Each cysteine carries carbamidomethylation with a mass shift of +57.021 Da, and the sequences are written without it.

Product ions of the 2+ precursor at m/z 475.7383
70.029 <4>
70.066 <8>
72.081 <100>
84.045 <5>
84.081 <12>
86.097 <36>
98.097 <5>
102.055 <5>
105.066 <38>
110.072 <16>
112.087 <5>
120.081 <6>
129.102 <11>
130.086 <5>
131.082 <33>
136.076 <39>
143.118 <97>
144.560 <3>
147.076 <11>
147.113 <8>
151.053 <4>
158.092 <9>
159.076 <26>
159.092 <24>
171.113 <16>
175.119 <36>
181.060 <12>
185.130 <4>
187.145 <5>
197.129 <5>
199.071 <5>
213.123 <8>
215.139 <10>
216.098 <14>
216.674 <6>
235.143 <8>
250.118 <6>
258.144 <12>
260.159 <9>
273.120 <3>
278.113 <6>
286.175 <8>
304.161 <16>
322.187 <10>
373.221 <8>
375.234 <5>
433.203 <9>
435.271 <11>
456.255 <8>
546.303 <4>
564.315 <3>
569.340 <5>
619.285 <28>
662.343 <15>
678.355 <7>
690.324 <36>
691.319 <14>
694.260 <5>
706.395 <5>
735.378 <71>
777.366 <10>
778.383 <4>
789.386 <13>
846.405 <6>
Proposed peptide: SQGNELFR - 99%
Modifications: none
Precursor mass error: +0.3 ppm
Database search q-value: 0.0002
From protein: Sperm-associated antigen 1 (SPAG1, Q07617)
Protein positions: 450-457
Species: Homo sapiens
Observed mass: 949.462 Da
Order not shown by the fragments: S1-Q2
Fragment assignments:
84.045 imm E-H2O
86.097 imm L/I
102.055 imm E
112.087 imm R-NH3
120.081 imm F
158.092 y_1-NH3
175.119 y_1
199.071 b_2-NH3
216.098 b_2
273.120 b_3
322.187 y_2
435.271 y_3
546.303 y_4-H2O
564.315 y_4
678.355 y_5
735.378 y_6
846.405 y_7-NH3

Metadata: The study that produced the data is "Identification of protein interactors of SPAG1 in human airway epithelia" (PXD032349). Material from Homo sapiens was analysed. The proteins were cleaved with trypsin. Fragmentation by HCD; spectra measured on Q Exactive HF.